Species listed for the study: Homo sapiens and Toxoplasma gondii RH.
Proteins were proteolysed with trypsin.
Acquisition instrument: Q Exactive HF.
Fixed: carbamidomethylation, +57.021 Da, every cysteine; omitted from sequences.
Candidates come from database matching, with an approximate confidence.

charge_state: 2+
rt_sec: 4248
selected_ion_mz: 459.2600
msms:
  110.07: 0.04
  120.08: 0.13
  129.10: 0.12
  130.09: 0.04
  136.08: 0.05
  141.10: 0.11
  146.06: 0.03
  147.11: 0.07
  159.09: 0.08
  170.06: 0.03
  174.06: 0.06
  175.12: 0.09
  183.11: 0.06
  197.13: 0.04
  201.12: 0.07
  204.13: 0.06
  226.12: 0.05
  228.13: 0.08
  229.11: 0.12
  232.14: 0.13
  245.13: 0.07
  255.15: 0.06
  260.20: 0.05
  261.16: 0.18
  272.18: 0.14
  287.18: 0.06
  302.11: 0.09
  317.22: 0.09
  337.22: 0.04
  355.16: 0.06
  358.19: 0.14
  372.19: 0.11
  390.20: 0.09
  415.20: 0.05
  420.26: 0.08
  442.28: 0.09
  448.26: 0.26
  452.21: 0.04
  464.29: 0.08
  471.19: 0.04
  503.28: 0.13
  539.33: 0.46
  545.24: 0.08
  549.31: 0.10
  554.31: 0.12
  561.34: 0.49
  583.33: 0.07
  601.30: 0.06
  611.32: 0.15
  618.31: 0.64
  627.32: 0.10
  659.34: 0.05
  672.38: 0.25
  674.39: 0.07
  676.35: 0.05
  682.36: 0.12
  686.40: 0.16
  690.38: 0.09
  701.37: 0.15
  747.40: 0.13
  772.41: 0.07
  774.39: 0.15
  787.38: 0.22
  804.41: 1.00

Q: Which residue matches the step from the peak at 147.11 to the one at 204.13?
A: The observed gap, 57.02, agrees with the residue mass of glycine (G), 57.02.

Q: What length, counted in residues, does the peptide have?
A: Number of residues: 8.

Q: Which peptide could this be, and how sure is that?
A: LNEPFLGK - confident

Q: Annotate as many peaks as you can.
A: [(147.11, "y1+"), (204.13, "y2+"), (317.22, "y3+"), (464.29, "y4+"), (561.34, "y5+"), (690.38, "y6+"), (228.13, "b2+"), (601.30, "b5+"), (129.10, "y1-H2O+"), (130.09, "y1-NH3+"), (672.38, "y6-H2O+"), (120.08, "immonium F")]
Probable co-eluting peptide: IWDLENK (2+), giving y2+ 261.16, y3+ 390.20, b3+ 415.20, y4+ 503.28, y5+ 618.31